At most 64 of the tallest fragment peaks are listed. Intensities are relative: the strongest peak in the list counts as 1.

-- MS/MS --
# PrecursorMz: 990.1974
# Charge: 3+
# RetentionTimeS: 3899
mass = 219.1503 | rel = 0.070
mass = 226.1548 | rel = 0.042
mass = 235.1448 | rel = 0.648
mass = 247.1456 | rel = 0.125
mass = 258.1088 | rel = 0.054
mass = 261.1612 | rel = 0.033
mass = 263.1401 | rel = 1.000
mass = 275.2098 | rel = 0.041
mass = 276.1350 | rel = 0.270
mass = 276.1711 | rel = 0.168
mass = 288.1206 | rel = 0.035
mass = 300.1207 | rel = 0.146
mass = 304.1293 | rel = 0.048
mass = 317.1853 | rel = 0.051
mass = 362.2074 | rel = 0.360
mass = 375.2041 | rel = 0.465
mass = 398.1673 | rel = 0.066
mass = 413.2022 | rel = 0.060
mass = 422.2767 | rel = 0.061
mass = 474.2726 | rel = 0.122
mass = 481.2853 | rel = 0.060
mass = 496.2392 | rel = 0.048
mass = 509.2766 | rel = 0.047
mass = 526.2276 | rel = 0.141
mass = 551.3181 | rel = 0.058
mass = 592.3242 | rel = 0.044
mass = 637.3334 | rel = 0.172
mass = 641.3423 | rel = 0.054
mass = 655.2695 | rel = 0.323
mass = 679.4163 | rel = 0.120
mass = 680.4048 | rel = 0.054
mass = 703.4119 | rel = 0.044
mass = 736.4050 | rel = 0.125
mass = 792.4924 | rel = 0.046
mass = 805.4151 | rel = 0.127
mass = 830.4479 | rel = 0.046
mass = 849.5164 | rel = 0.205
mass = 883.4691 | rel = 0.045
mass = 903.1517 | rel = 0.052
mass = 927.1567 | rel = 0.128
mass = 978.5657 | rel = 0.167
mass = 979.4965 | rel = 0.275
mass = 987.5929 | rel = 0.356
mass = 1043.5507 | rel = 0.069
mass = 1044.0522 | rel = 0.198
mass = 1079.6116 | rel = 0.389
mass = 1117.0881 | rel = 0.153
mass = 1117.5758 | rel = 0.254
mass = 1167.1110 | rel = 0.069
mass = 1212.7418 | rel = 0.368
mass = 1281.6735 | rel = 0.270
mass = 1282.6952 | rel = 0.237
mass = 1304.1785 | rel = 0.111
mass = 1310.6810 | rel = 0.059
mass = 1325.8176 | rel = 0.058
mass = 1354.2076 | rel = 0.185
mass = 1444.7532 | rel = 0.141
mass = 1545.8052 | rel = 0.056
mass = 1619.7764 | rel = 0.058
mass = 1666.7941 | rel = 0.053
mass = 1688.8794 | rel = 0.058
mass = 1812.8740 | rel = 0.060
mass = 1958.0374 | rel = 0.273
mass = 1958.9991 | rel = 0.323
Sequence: VYVFQVFKPSDLTYW[Oxidation]TEGLKEFKK
Reliability: fairly confident
Error: +9.5 ppm
Bond coverage: 19 of 23
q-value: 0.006
Source protein: PH domain-containing protein DDB_G0275795 (DDB_G0275795, Q1ZXL0)
Peak annotations:
- VF-CO internal, 219.1503
- KP internal, 226.1548
- a2, 235.1448
- VF internal, 247.1456
- b2, 263.1401
- y2, 275.2098
- FQ internal, 276.1350
- FK internal, 276.1711
- TEG internal, 288.1206
- PSD internal, 300.1207
- W[Oxidation]T internal, 304.1293
- b3, 362.2074
- VFQ internal, 375.2041
- PSDL internal, 413.2022
- y3, 422.2767
- VFQV internal, 474.2726
- a4, 481.2853
- b4, 509.2766
- y4, 551.3181
- b5, 637.3334
- y10²⁺, 641.3423
- y5, 679.4163
- b6, 736.4050
- y6, 792.4924
- y7, 849.5164
- b7, 883.4691
- y8, 978.5657
- y16²⁺, 979.4965
- y17²⁺, 1043.5507
- y9, 1079.6116
- y18²⁺, 1117.0881
- y10, 1281.6735
- y21²⁺, 1304.1785
- b11, 1310.6810
- y11, 1444.7532
- y12, 1545.8052

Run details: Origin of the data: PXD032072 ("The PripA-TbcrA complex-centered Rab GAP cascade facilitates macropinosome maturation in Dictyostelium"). Sample species: Dictyostelium discoideum. Digested with trypsin. Instrument: Q Exactive, HCD.